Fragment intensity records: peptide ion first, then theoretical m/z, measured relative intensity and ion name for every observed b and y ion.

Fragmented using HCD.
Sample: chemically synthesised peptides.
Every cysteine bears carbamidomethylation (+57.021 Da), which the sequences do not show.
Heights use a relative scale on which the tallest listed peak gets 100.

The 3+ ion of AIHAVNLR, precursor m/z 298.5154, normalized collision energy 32
175.119, 97% y1; 288.203, 54% y2;
322.187, 100% b3; 355.209, 22% y6^2;
393.224, 22% b4; 402.246, 50% y3;
492.293, 4% b5; 501.314, 24% y4;
572.352, 76% y5; 709.410, 8% y6

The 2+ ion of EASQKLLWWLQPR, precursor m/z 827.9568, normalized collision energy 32
175.119, 6% y1; 201.087, 11% b2;
272.172, 37% y2; 288.119, 4% b3;
400.230, 23% y3; 416.178, 7% b4;
513.314, 24% y4; 544.273, 7% b5;
620.372, 11% y9^2; 657.357, 31% b6;
684.401, 4% y10^2; 699.394, 59% y5;
727.917, 6% y11^2; 763.436, 3% y12^2;
770.441, 14% b7; 885.473, 100% y6;
956.520, 6% b8; 998.557, 99% y7;
1111.641, 89% y8; 1142.599, 3% b9;
1239.736, 31% y9; 1255.683, 3% b10;
1367.795, 4% y10; 1383.742, 2% b11;
1454.827, 3% y11

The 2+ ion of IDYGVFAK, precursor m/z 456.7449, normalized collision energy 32
147.113, 25% y1; 218.150, 42% y2;
229.118, 48% b2; 342.689, 2% y6^2;
365.218, 96% y3; 449.203, 1% b4;
464.287, 16% y4; 521.308, 55% y5;
684.372, 100% y6; 799.398, 99% y7

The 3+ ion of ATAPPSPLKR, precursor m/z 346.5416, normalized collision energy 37
173.092, 12% b2; 175.119, 29% y1;
257.179, 15% y4^2; 300.695, 5% y5^2;
303.214, 7% y2; 349.221, 12% y6^2;
397.748, 13% y7^2; 416.298, 8% y3;
513.351, 49% y4; 600.383, 32% y5;
697.436, 100% y6; 794.488, 6% y7

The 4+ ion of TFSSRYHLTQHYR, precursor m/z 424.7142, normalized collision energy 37
175.119, 54% y1; 238.124, 20% y3^2;
249.123, 4% b2; 302.154, 100% y4^2;
338.182, 49% y2; 352.677, 7% y5^2;
373.189, 4% y8^3; 409.219, 3% y6^2;
440.209, 7% b7^2; 475.241, 61% y3;
477.749, 3% y7^2; 483.244, 12% y11^3;
496.751, 3% b8^2; 603.300, 88% y4;
680.847, 10% y10^2; 704.347, 98% y5;
724.363, 26% y11^2; 817.432, 26% y6;
879.411, 2% b7